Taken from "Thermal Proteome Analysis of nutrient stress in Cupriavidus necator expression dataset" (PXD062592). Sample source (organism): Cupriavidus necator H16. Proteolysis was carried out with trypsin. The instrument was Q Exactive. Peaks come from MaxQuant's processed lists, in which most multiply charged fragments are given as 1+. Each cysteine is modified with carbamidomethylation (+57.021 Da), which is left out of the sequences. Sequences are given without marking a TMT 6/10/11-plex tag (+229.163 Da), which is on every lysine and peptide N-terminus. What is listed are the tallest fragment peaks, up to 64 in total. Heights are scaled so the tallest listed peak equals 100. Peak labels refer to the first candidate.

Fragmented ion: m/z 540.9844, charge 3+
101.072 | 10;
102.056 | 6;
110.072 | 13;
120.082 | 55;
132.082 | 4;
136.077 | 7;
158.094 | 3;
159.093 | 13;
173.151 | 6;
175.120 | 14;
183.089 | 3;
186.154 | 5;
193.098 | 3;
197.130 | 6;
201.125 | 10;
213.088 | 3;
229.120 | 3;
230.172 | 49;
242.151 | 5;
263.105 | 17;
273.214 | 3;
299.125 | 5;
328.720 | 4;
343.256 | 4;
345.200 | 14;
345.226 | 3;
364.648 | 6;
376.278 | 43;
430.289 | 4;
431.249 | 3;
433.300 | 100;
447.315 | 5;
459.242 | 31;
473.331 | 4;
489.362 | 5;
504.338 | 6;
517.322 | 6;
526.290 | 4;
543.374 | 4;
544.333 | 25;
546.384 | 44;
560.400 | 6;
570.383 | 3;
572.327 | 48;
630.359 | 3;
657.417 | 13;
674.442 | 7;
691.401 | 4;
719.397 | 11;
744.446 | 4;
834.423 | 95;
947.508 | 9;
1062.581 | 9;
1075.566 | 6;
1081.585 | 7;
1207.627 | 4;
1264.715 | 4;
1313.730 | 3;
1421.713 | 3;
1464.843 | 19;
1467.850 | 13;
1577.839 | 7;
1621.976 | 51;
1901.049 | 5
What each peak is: 376.278 is y1 +K, 433.300 is y2 +G, 546.384 is y3 +I, 674.442 is y4 +Q, 345.200 is b1 +D, 459.242 is b2 +N, 572.327 is b3 +I, 719.397 is b4 +F, 834.423 is b5 +D, 947.508 is b6 +L, 1075.566 is b7 +Q, 657.417 is y4-NH3, 431.249 is a2, 544.333 is a3, 691.401 is a4, 201.125 is int. DL-CO, 229.120 is int. DL, 242.151 is int. LQ, 263.105 is int. FD, 101.072 is Q immonium, 120.082 is F immonium, 230.172 is intact tag
Shortlist:
1. DNIFDLQIGK | near certain, 99%
Molecular formula: C68[13C]8H123N15[15N]2O21
Explained intensity: 67%
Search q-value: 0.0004
Organism: Cupriavidus necator
Neutral mass: 1619.931 Da
Residues the ladder does not order: none